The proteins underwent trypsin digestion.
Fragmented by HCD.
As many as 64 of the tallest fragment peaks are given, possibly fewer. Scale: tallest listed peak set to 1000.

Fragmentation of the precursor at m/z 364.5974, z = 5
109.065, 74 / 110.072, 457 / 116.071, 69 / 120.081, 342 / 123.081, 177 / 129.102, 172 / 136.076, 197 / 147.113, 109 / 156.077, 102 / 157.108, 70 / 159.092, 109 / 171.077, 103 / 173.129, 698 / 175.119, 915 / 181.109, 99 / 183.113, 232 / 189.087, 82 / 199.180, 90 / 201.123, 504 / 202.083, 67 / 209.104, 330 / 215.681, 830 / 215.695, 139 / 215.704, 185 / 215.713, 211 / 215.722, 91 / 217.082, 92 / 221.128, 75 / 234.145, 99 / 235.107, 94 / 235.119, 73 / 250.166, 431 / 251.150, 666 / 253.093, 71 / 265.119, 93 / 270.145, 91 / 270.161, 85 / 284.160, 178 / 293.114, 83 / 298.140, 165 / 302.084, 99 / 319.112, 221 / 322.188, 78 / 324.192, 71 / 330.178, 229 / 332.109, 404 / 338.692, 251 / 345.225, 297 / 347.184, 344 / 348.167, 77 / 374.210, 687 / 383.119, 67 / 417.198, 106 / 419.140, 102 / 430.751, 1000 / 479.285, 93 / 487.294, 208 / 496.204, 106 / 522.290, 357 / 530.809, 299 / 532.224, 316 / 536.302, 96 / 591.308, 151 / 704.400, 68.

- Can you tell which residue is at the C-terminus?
  Arginine (R).

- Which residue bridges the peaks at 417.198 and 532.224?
  Gap of 115.026 observed, consistent with residue mass 115.027 for aspartate (D).

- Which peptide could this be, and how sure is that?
  LSTDDLNSLIAHAHRR (very high)

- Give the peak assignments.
  y1 = 175.119, y4++ = 270.161, y5++ = 338.692, y6++ = 374.210, y7++ = 430.751, y8++ = 487.294, y9++ = 530.809, b2 = 201.123, b4 = 417.198, b5 = 532.224, y1-H2O = 157.108, y4-NH3 = 522.290, y5-NH3++ = 330.178, b2-H2O = 183.113, b3-H2O = 284.160, a2 = 173.129, internal ST-H2O = 171.077, internal AH-CO = 181.109, internal ST = 189.087, internal NS = 202.083, internal AH = 209.104, internal TD = 217.082, internal IAH = 322.188, internal TDD = 332.109, internal STDD = 419.140, imm H = 110.072